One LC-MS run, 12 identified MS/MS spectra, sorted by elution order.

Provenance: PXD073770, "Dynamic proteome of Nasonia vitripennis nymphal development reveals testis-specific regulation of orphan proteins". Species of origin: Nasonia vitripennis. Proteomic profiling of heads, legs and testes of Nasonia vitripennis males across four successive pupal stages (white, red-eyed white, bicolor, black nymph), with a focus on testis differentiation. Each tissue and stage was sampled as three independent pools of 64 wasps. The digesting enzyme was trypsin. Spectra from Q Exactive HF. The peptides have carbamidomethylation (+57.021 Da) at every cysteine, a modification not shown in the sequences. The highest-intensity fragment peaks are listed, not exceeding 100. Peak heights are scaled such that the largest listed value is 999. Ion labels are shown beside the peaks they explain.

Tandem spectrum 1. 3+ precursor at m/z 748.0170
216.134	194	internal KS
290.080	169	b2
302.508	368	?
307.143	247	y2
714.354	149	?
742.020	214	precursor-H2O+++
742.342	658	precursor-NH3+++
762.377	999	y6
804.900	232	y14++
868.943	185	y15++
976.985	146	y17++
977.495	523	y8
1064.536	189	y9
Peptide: ECSEKSTDQLSSKPTKECK (confidence 90%)

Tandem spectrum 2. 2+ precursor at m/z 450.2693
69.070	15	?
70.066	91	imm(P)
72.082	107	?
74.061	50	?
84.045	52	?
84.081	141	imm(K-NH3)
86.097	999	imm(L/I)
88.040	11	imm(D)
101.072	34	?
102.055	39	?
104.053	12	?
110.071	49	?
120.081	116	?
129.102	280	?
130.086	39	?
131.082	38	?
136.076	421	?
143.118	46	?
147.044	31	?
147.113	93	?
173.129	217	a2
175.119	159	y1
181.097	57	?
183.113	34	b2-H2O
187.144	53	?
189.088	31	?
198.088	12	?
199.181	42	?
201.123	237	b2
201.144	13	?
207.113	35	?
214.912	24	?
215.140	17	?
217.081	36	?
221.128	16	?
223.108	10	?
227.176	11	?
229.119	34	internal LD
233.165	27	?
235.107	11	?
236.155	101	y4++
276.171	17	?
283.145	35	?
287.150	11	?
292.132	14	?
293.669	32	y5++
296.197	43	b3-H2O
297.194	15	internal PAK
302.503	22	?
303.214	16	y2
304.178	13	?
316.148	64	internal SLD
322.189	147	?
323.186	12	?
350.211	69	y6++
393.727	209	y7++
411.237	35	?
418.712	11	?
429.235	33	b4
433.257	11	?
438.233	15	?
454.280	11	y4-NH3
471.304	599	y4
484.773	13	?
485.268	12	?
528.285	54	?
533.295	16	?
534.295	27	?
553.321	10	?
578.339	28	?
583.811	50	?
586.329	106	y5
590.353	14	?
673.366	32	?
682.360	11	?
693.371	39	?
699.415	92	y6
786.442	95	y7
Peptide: ISLDPAKR (confidence 99%)

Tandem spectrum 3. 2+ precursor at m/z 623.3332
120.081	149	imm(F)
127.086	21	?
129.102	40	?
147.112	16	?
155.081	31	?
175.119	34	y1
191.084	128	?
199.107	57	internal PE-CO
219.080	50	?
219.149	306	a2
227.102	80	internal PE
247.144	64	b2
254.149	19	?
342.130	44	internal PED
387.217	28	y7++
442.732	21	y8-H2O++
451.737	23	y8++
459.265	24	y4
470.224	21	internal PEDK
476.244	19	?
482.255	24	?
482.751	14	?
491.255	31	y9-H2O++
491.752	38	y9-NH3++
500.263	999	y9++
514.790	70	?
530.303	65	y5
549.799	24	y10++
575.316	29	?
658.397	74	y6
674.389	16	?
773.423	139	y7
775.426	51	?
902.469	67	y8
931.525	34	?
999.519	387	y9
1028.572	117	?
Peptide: FVPEDKANGLR (confidence 99%)
Organism: Nasonia vitripennis
Likely also present: M[+15.9949]APGVTVVNSQK (2+), giving y1 147.112, b2 219.080, y4 476.244, y5 575.316, y7 775.426, y9 931.525, y10 1028.572

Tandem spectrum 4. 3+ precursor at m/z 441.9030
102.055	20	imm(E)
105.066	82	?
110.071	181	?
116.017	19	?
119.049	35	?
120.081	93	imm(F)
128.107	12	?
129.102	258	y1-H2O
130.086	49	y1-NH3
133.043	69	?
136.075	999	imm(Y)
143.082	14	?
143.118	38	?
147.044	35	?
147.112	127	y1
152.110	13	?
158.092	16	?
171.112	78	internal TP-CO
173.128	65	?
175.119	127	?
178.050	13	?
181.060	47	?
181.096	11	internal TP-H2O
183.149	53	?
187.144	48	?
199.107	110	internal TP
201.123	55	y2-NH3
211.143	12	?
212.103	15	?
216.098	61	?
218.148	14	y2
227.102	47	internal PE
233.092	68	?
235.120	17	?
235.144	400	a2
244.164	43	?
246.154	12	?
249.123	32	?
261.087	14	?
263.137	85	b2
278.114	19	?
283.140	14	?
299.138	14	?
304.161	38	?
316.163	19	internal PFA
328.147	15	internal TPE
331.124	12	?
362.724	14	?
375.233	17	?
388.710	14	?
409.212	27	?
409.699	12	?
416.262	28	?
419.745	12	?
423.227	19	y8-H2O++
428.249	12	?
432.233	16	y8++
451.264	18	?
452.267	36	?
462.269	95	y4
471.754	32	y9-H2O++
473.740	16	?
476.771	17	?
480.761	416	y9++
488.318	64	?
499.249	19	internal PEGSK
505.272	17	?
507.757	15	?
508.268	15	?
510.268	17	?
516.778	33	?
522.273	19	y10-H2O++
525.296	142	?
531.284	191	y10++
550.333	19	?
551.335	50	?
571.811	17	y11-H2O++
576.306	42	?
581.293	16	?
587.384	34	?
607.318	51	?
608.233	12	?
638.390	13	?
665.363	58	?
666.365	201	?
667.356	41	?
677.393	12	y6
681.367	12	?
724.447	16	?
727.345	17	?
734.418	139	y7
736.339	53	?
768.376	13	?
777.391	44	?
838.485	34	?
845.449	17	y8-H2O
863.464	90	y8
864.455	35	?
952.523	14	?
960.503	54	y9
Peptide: YVTPEGSKPFAK (confidence 99%)
Organism: Nasonia vitripennis
Likely also present: YNPNNHVLTVR (3+), giving y1 175.119, b2 278.114, y3 375.233, y4 488.318, y5 587.384, y6 724.447, y7 838.485, y8 952.523

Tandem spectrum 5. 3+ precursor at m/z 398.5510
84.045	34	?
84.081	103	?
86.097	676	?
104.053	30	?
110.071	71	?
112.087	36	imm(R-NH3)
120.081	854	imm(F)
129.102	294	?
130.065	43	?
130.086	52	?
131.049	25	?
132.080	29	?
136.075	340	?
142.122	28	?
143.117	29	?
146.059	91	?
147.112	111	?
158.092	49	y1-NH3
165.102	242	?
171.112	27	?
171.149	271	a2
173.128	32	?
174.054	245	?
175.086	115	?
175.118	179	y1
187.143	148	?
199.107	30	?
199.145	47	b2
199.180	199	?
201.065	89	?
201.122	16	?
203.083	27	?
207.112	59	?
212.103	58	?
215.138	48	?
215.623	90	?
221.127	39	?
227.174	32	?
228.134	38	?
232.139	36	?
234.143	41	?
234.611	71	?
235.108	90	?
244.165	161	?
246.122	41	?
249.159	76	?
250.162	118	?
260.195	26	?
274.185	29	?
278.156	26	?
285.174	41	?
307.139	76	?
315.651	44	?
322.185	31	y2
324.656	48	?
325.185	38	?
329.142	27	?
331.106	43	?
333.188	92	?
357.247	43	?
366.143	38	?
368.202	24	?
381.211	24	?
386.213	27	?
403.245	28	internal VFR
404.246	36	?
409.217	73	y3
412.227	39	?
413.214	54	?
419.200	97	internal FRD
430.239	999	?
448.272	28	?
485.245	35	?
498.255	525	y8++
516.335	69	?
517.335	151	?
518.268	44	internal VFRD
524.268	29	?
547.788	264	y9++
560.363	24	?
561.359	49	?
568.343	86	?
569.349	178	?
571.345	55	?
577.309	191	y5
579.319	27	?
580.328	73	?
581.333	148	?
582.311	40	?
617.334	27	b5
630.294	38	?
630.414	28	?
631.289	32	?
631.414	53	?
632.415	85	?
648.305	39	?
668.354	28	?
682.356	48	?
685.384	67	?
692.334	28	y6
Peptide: VVFRDPASFR (confidence 99%)
Organism: Nasonia vitripennis

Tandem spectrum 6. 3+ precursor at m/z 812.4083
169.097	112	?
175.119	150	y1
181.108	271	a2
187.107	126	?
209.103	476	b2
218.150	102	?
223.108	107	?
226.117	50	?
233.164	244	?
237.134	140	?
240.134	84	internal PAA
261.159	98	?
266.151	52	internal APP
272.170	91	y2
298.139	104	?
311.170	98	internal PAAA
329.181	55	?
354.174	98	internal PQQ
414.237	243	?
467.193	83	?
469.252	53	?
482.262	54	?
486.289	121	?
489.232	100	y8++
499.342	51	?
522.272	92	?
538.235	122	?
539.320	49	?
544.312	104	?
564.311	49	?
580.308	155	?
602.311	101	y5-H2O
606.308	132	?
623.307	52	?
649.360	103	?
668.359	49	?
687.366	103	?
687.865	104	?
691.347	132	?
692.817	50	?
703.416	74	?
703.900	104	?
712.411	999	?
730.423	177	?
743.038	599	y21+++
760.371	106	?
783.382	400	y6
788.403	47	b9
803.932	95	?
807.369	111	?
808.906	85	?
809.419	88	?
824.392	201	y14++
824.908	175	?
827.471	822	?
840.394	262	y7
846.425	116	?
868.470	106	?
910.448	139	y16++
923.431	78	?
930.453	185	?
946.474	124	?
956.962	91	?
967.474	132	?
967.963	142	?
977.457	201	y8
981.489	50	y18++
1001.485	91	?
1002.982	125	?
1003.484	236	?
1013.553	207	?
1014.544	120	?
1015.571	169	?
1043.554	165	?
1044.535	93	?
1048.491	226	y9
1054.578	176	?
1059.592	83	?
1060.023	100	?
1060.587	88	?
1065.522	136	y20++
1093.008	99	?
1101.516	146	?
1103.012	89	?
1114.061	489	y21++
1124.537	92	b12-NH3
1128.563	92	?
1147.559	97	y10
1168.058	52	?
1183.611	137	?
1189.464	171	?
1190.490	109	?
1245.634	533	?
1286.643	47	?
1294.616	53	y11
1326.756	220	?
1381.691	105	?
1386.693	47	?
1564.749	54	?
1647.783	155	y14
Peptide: HAPPAAATAPQQFVAHGYSNFPR (confidence 99%)

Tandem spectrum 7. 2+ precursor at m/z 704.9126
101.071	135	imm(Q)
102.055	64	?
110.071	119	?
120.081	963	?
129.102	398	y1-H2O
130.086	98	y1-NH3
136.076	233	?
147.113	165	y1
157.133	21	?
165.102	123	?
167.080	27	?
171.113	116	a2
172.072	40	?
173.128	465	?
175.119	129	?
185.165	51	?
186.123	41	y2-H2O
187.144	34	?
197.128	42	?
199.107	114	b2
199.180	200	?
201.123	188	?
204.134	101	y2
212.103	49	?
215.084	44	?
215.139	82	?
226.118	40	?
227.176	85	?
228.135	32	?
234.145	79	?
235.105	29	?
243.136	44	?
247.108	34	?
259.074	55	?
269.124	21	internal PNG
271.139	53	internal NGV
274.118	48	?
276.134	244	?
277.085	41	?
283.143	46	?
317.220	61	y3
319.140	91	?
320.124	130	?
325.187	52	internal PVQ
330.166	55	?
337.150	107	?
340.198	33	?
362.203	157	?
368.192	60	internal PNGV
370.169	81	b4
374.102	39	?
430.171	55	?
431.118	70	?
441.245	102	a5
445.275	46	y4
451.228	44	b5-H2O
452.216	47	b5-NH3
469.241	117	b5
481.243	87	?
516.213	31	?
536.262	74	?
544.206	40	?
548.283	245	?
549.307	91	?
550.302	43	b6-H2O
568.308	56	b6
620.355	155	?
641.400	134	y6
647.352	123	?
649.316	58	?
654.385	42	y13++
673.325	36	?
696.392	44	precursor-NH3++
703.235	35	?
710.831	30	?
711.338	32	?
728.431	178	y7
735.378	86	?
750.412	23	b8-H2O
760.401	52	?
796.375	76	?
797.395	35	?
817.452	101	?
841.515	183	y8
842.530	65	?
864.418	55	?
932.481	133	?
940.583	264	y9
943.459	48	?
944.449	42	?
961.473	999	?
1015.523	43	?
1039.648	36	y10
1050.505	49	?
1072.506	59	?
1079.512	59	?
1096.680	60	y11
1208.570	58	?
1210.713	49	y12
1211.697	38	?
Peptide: TPNGVVLSPVQLGK (confidence 99%)
Likely also present: SIEM[+15.9949]DGLVWGASK (2+), giving b2 201.123, y2 234.145, b3 330.166, y4 362.203, y5 548.283, y6 647.352, y8 817.452, y9 932.481, y10 1079.512

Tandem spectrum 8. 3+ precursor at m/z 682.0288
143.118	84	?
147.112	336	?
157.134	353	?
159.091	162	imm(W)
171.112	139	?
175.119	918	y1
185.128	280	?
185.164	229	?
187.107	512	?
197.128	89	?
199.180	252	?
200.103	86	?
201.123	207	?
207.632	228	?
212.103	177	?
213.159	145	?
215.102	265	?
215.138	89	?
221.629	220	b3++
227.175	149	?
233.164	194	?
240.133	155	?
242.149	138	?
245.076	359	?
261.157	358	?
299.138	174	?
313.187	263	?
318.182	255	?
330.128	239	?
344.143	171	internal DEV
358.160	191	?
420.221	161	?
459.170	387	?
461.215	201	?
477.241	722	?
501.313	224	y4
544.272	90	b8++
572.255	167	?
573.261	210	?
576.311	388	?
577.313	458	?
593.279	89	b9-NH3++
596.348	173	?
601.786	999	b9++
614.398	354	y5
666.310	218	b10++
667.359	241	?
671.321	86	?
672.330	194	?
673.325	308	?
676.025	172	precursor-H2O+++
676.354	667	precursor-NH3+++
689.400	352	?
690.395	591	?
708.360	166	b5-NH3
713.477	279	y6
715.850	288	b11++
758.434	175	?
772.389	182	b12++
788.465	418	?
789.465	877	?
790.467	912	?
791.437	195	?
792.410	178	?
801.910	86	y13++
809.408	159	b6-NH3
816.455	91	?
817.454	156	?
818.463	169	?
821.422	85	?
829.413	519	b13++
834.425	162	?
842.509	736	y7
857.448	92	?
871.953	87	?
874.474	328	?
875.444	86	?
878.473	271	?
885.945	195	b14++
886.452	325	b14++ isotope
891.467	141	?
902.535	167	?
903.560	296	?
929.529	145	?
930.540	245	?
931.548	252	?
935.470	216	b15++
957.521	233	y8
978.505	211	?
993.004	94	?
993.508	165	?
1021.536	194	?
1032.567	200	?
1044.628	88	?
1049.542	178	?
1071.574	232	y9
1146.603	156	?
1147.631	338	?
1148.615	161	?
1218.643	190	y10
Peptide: RREPWTFNDEVINIVR (confidence 99%)
Organism: Nasonia vitripennis

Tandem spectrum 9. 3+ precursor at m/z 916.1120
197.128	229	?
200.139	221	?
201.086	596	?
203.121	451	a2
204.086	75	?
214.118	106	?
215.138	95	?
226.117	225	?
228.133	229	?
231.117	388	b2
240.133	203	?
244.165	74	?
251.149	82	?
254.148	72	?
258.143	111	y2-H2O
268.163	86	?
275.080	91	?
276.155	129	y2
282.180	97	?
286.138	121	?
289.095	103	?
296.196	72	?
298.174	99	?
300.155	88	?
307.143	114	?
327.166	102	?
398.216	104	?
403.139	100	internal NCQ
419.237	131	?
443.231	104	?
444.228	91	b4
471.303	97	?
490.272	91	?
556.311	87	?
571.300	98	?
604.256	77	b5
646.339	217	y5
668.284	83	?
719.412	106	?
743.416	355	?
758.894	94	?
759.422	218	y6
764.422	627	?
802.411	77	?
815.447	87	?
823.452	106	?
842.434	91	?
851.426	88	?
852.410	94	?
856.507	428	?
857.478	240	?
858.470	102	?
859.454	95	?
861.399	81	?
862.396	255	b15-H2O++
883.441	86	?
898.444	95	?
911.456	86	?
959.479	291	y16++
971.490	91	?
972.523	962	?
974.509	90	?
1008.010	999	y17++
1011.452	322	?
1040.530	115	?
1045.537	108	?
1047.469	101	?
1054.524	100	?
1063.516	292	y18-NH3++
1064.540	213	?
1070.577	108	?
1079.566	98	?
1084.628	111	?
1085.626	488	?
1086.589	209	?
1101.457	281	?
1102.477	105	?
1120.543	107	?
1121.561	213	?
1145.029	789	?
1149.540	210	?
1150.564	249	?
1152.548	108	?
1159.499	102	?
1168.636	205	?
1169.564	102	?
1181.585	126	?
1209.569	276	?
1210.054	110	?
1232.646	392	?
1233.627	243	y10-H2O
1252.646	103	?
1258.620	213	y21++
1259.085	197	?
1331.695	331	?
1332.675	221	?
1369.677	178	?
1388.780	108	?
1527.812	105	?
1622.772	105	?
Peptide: MVVNCQPPPTKENMDFVIEQIEK (confidence 90%)
Organism: Nasonia vitripennis

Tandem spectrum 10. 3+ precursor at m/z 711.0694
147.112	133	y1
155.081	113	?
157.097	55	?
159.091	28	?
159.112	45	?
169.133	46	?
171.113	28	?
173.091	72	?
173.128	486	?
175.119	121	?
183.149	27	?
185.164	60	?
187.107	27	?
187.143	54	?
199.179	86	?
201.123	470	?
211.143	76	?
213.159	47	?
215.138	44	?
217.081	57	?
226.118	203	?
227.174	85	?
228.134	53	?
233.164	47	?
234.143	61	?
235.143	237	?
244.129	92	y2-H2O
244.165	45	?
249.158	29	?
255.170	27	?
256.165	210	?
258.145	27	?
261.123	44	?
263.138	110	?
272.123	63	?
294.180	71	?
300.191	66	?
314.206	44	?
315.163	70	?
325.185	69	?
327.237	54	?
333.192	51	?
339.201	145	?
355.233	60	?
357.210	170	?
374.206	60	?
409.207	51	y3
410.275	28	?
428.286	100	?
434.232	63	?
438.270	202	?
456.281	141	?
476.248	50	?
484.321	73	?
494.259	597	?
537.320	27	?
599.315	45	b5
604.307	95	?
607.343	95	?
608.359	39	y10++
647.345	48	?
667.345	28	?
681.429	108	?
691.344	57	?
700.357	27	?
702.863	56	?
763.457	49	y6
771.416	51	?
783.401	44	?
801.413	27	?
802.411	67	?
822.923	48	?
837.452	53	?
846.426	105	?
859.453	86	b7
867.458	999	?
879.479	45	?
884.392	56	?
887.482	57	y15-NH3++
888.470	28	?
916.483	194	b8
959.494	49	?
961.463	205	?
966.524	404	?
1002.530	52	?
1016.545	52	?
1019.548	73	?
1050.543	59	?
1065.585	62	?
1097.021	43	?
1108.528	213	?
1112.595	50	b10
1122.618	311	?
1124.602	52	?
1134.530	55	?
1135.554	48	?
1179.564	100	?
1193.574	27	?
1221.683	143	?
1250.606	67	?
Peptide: IAREEIFGPVQQILKFDK (confidence 90%)
Organism: Nasonia vitripennis

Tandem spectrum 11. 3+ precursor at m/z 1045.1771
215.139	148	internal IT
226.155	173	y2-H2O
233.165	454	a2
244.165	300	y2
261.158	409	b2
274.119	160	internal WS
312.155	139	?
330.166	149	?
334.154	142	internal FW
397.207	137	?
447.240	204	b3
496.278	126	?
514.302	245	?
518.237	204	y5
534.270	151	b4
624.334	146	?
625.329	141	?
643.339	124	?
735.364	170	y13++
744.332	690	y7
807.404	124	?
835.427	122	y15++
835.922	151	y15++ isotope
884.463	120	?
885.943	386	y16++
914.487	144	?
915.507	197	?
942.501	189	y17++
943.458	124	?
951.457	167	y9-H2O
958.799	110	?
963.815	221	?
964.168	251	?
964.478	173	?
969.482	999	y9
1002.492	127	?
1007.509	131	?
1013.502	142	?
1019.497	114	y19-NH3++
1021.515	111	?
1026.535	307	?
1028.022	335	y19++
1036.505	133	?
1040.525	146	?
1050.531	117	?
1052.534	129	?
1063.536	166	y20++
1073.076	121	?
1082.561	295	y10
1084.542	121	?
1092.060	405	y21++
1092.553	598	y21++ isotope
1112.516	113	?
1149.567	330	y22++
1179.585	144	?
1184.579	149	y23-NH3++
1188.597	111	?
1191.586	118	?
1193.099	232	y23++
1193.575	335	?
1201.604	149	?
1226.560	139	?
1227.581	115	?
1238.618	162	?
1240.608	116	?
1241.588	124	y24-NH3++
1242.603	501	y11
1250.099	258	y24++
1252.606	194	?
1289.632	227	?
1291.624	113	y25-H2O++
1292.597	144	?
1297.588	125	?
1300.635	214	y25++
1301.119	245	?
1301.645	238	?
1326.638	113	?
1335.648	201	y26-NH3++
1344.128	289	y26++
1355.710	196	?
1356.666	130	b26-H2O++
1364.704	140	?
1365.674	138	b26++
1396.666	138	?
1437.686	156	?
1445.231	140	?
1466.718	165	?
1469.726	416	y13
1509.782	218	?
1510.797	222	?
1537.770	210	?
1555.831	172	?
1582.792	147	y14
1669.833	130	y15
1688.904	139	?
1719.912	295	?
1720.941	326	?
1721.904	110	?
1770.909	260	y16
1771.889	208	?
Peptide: LFWSTNSDGANGITSINLCLPKPEGGCPK (confidence 99%)

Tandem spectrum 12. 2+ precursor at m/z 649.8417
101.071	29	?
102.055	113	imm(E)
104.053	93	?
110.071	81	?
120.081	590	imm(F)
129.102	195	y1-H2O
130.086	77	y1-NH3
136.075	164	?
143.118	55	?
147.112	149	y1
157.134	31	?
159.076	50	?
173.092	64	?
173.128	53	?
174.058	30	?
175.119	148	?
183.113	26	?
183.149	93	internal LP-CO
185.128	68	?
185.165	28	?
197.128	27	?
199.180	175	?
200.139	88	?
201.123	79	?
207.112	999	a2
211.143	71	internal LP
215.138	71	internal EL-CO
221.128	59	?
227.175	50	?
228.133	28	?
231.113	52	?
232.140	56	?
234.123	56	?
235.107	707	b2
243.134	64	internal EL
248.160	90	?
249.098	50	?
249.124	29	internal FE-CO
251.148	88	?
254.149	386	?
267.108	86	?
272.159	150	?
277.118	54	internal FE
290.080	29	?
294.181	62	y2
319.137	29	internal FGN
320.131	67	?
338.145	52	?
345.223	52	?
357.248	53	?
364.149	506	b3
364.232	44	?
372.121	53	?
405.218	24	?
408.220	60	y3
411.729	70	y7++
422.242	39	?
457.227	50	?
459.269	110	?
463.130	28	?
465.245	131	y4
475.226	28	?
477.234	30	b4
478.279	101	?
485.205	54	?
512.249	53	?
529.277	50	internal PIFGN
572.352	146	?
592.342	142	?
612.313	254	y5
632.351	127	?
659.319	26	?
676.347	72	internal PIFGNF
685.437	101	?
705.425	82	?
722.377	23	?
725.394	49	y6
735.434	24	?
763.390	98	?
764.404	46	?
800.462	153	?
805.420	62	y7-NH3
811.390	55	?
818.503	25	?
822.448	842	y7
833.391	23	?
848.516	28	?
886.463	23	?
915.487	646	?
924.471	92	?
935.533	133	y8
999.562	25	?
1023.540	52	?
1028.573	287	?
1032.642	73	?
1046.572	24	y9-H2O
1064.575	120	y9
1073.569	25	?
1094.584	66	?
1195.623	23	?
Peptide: SFELPIFGNFK (confidence 99%)
Likely also present: ASLIDDLLNLGR (2+), giving b2 159.076, y1 175.119, y2 232.140, b3 272.159, y3 345.223, y4 459.269, y5 572.352, y6 685.437, y7 800.462, y8 915.487, y9 1028.573